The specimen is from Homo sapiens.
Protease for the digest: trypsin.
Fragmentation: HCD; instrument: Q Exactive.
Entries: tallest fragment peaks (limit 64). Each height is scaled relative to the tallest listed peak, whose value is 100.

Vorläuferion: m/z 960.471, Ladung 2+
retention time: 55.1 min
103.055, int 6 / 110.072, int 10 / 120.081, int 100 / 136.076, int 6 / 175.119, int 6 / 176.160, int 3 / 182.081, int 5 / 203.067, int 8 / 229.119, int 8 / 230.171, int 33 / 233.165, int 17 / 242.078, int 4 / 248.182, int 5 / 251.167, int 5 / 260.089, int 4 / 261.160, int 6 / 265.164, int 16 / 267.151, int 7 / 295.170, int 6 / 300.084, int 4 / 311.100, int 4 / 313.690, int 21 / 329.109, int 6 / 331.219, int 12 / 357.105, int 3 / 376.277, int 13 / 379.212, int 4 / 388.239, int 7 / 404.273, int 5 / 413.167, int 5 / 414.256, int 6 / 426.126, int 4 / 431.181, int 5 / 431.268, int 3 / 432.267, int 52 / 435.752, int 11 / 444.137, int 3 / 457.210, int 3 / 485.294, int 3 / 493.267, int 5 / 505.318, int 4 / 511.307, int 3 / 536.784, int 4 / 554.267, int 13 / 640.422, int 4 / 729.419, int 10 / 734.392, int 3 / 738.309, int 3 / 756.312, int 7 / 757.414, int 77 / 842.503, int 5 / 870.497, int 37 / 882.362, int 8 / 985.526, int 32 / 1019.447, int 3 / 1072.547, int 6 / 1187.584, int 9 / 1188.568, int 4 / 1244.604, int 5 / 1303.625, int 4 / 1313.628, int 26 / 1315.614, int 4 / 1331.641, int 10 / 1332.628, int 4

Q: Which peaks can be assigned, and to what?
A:
120.081 → imm(F)
136.076 → imm(Y)
182.081 → y1
203.067 → int(DS)
229.119 → int(LD)
230.171 → tag ion
233.165 → int(FL-CO)
242.078 → int(SDG-H2O)
260.089 → int(SDG)
261.160 → int(FL)
331.219 → b1
404.273 → a2
414.256 → b2-H2O
431.181 → int(LDSD)
432.267 → b2
457.210 → int(PMLD)
511.307 → b3-H2O
554.267 → int(PPMLD)
729.419 → a5
757.414 → b5
842.503 → a6
870.497 → b6
985.526 → b7
1187.584 → b9
1244.604 → b10
1313.628 → b11-H2O
1331.641 → b11

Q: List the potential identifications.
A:
1. [+229.1629]-TTPPMLDSDGSFFLY - confident, 99%

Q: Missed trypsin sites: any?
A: No, none.